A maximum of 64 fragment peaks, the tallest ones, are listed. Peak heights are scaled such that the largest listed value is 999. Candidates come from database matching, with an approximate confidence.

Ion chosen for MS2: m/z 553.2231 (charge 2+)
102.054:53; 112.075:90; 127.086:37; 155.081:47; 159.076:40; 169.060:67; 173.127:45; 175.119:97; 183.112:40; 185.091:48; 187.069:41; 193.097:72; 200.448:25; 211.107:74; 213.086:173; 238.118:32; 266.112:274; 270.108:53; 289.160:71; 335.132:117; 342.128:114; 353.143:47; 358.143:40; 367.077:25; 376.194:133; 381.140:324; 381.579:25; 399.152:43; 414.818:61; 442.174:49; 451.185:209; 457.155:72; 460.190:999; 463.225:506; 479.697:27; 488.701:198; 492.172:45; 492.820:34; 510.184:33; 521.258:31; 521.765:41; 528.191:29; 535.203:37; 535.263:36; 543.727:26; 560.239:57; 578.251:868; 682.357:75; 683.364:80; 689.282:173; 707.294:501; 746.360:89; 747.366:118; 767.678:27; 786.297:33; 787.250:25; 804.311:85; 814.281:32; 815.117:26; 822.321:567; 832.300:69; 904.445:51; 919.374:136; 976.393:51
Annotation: 175.119 is y1, 289.160 is y2, 376.194 is y3, 463.225 is y4, 578.251 is y5, 707.294 is y6, 822.321 is y7, 919.374 is y8, 460.190 is y8++, 976.393 is y9, 488.701 is y9++, 187.069 is b2, 399.152 is b4, 528.191 is b5, 560.239 is y5-H2O, 689.282 is y6-H2O, 804.311 is y7-H2O, 451.185 is y8-H2O++, 479.697 is y9-H2O++, 169.060 is b2-H2O, 266.112 is b3-H2O, 381.140 is b4-H2O, 510.184 is b5-H2O, 102.054 is a1, 159.076 is a2, 127.086 is internal-GP-CO, 155.081 is internal-GP, 185.091 is internal-PD-CO, 213.086 is internal-PD, 270.108 is internal-GPD, 342.128 is internal-PDE, 457.155 is internal-PDED
First choice: EGPDEDSSNR (near certain, 99%)
Modifications: none
Chemical formula: C41H64N14O22
Calculated mass: 1104.4320 Da
Share of listed intensity explained: 79%
Source protein: Protein disulfide-isomerase A4 (PDIA4, P13667)
Species: Homo sapiens
Neutral mass: 1104.432 Da
Residues whose order the peaks leave open: none

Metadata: The biological source of the sample is Homo sapiens. Fragmentation technique: HCD.